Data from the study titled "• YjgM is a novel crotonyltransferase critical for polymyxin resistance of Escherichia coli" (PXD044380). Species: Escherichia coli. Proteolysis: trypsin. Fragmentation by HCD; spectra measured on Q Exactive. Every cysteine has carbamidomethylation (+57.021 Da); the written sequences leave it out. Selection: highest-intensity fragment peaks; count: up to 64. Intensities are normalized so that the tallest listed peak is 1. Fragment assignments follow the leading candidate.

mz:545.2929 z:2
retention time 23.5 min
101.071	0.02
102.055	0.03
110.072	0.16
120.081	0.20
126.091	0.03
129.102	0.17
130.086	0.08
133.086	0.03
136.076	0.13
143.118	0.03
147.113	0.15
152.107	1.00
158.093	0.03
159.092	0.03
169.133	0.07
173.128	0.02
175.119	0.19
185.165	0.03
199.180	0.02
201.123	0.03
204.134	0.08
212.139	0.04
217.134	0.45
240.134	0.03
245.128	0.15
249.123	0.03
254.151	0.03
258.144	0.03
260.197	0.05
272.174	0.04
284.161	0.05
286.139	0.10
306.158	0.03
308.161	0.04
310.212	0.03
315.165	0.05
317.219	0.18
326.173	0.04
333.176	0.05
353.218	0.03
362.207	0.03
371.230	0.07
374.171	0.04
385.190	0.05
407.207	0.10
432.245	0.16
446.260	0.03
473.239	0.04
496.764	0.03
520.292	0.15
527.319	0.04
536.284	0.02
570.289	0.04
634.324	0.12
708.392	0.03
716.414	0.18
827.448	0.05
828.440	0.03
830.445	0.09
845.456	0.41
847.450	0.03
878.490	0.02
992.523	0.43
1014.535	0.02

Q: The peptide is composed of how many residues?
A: The peptide is 8 residues long.

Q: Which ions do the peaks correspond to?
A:
mz,ion
175.119,y1
306.158,y2
407.207,y3
520.292,y4
716.414,y5
845.456,y6
992.523,y7
496.764,y7++
245.128,b2
374.171,b3
570.289,b4
158.093,y1-NH3
827.448,y6-H2O
217.134,a2
536.284,precursor-H2O++
308.161,int. EK[Crotonyl]-H2O
310.212,int. K[Crotonyl]L
326.173,int. EK[Crotonyl]
473.239,int. FEK[Crotonyl]
102.055,Imm-E
120.081,Imm-F

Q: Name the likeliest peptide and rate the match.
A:
1. PFEK[Crotonyl]LTMR - probable

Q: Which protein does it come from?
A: Lysine--tRNA ligase (lysS, Q8XD57), residues 323 to 330; the same sequence is also encoded elsewhere (other genes: 1).